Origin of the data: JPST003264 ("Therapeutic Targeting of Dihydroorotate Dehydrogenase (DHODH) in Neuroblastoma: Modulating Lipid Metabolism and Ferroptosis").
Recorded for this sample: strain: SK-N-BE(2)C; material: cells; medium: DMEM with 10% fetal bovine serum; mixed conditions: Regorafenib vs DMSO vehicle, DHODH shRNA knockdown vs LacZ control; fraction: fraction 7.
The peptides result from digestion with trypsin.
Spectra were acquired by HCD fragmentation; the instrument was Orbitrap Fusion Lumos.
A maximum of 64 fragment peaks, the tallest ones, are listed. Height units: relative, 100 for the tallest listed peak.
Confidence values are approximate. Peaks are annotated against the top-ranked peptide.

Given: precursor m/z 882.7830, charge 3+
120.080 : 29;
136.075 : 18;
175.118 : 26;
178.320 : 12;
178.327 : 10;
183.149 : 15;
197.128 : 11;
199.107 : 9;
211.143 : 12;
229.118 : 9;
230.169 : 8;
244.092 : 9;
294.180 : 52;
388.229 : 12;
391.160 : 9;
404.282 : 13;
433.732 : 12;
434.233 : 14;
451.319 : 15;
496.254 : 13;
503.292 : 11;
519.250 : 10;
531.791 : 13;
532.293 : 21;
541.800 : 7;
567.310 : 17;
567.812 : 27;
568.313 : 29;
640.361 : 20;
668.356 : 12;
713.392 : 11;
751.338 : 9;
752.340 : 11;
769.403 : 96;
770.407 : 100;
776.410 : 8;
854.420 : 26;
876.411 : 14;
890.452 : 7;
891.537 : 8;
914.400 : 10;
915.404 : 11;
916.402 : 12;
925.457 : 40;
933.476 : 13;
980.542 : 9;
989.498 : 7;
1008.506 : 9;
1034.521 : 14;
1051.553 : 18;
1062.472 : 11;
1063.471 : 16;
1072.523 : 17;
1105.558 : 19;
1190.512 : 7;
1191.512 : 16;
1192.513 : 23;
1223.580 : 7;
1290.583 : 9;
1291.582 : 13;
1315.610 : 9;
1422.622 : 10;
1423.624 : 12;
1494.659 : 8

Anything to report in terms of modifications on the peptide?
Yes, this peptide has a TMTpro tag on the N-terminus.

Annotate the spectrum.
mz,ion
175.118,y1
388.229,y3
713.392,y6
770.407,y7
933.476,y8
1034.521,y9
1105.558,y10
668.356,b3
854.420,b5
925.457,b6
1072.523,b7
1315.610,b9
640.361,a3
391.160,internal FQD
120.080,immonium F
136.075,immonium Y

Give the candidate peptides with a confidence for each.
1) [+304.2071]-SFEADAFQDLLATYGPLDNVR (99%)

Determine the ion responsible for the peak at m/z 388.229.
m/z 388.229 is due to y3, that is, the last 3 residues (NVR), charge 1+.

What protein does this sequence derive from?
N-acetylglucosamine-6-phosphate deacetylase (AMDHD2, Q9Y303), residues 162 to 182.